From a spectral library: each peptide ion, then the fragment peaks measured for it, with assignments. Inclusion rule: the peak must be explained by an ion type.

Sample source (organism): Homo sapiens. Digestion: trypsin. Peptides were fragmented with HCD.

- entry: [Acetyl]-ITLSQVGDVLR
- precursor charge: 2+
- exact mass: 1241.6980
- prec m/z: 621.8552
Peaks
1087.6095,38% <y10>;
986.5634,72% <y9>;
873.4802,100% <y8>;
786.4485,30% <y7>;
658.3889,24% <y6>;
559.3210,34% <y5>;
457.2699,4% <b4>;
439.2551,4% <b4-H2O>;
387.2719,9% <y3>;
370.2378,3% <b3>;
352.2230,18% <b3-H2O>;
329.1845,3% <int. LSQ>;
311.1738,2% <int. LSQ-H2O>;
257.1497,39% <b2>;
239.1394,54% <b2-H2O>;
229.1548,26% <a2>;
216.0985,6% <int. SQ>;
215.1403,7% <int. TL>;
213.1601,4% <int. VL>;
187.1447,5% <int. TL-CO>;
185.1651,4% <int. VL-CO>;
175.1195,8% <y1>;
128.1070,62% <a1>
ID confidence: very strong, 99%

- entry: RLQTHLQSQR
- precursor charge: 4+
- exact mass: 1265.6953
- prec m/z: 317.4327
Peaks
636.3578,42% <b5>;
631.3525,43% <y5>;
619.3303,23% <b5-NH3>;
618.3476,13% <b5-H2O>;
614.3252,20% <y5-NH3>;
518.2679,23% <y4>;
501.2416,22% <y4-NH3>;
499.2986,15% <b4>;
482.2725,7% <b4-NH3>;
481.2880,7% <b4-H2O>;
435.2332,11% <y7++>;
398.2512,10% <b3>;
390.2093,55% <y3>;
373.1826,18% <y3-NH3>;
372.1980,9% <y3-H2O>;
352.1978,12% <int. THL>;
303.1770,42% <y2>;
286.1507,100% <y2-NH3>;
270.1923,75% <b2>;
251.1500,10% <int. HL>;
242.1975,30% <a2>;
239.1137,35% <int. TH>;
175.1190,87% <y1>;
158.0924,12% <y1-NH3>;
157.1084,30% <y1-H2O>;
112.0873,48% <Imm-R-NH3>;
110.0716,92% <Imm-H>;
101.0714,42% <Imm-Q>
ID confidence: very strong, 99%

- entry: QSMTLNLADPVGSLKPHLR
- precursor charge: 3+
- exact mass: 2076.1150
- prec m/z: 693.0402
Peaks
1103.6697,31% <y10>;
907.5446,9% <y8>;
865.9986,10% <y16++>;
815.4755,11% <y15++>;
758.9348,100% <y14++>;
750.4203,10% <y14-NH3++>;
701.9101,27% <y13++>;
645.3727,37% <y12++>;
609.8549,8% <y11++>;
552.3378,91% <y10++>;
543.3322,5% <y10-H2O++>;
522.3166,42% <y4>;
425.2587,6% <y3>;
228.1349,21% <int. LN>;
200.1395,7% <int. LN-CO>;
110.0719,29% <Imm-H>
ID confidence: strong, 90%

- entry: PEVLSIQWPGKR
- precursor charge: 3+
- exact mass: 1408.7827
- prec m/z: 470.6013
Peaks
1084.6255,4% <y9>;
971.5412,16% <y8>;
954.5164,2% <y8-NH3>;
884.5088,6% <y7>;
771.4252,21% <y6>;
767.4271,4% <b7>;
754.3991,8% <y6-NH3>;
749.4181,2% <b7-H2O>;
656.8726,2% <y11++>;
643.3672,41% <y5>;
639.3699,4% <b6>;
626.3431,3% <y5-NH3>;
621.3600,8% <b6-H2O>;
592.3512,4% <y10++>;
542.8167,6% <y9++>;
526.2869,16% <b5>;
508.2762,18% <b5-H2O>;
498.2936,3% <a5>;
486.2742,6% <y8++>;
457.2876,100% <y4>;
442.7589,2% <y7++>;
442.2661,2% <int. LSIQ>;
440.2607,11% <y4-NH3>;
439.2545,9% <b4>;
411.2607,3% <a4>;
377.7047,4% <y6-NH3++>;
360.2349,12% <y3>;
343.2080,2% <y3-NH3>;
329.1815,4% <int. SIQ>;
326.1708,24% <b3>;
322.1876,2% <y5++>;
313.6743,2% <y5-NH3++>;
303.2137,2% <y2>;
300.1931,3% <int. VLS>;
298.1747,2% <a3>;
283.1764,4% <int. PGK>;
282.1808,3% <int. VLS-H2O>;
242.1497,3% <int. IQ>;
229.1476,16% <y4++>;
229.1184,4% <int. EV>;
227.1024,30% <b2>;
213.1597,4% <int. VL>;
201.1233,9% <int. LS>;
199.1076,18% <a2>;
186.1235,2% <int. GK>;
185.1647,5% <int. VL-CO>;
183.1128,2% <int. LS-H2O>;
175.1189,16% <y1>;
173.1284,6% <int. LS-CO>;
159.0916,48% <Imm-W>
ID confidence: very strong, 99%

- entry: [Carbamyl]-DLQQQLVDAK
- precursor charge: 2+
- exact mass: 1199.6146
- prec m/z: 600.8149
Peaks
929.5029,28% <y8>;
912.4789,30% <y8-NH3>;
801.4448,73% <y7>;
784.4193,50% <y7-NH3>;
783.4331,18% <y7-H2O>;
769.3787,10% <b6>;
673.3860,40% <y6>;
545.3297,36% <y5>;
528.2358,14% <b4>;
513.2813,12% <y9-NH3++>;
465.2571,10% <y8++>;
456.7460,13% <y8-NH3++>;
456.2503,39% <y8-H2O++>;
432.2444,53% <y4>;
400.1806,13% <b3>;
370.2083,14% <int. LQQ>;
333.1760,100% <y3>;
272.1231,40% <b2>;
257.1239,33% <int. QQ>;
242.1494,48% <int. LQ>;
218.1496,76% <y2>;
201.1230,68% <y2-NH3>;
147.1125,58% <y1>;
130.0862,32% <y1-NH3>;
129.1022,57% <y1-H2O>;
101.0712,30% <Imm-Q>
ID confidence: very strong, 99%

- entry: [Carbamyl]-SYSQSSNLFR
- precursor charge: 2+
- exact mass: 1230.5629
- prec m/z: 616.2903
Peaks
1101.5273,3% <y9>;
938.4700,70% <y8>;
921.4489,12% <y8-NH3>;
920.4557,6% <y8-H2O>;
910.3860,2% <b8>;
851.4384,40% <y7>;
834.4149,11% <y7-NH3>;
723.3796,89% <y6>;
705.3687,3% <y6-H2O>;
636.3467,32% <y5>;
596.2328,4% <b5>;
551.2697,3% <y9++>;
549.3171,11% <y4>;
542.2665,3% <y9-H2O++>;
491.1884,3% <b4-H2O>;
460.7337,9% <y8-H2O++>;
435.2715,3% <y3>;
417.2166,10% <y7-H2O++>;
381.1410,13% <b3>;
363.1301,11% <b3-H2O>;
353.1453,2% <a3>;
322.1874,18% <y2>;
294.1085,13% <b2>;
276.0983,30% <b2-H2O>;
251.1030,17% <int. YS>;
223.1080,40% <int. YS-CO>;
216.0982,12% <int. SQ>;
198.0876,3% <int. SQ-H2O>;
175.1194,16% <y1>;
136.0759,100% <Imm-Y>;
131.0454,5% <b1>;
120.0813,3% <Imm-F>;
101.0715,5% <Imm-Q>
ID confidence: very strong, 99%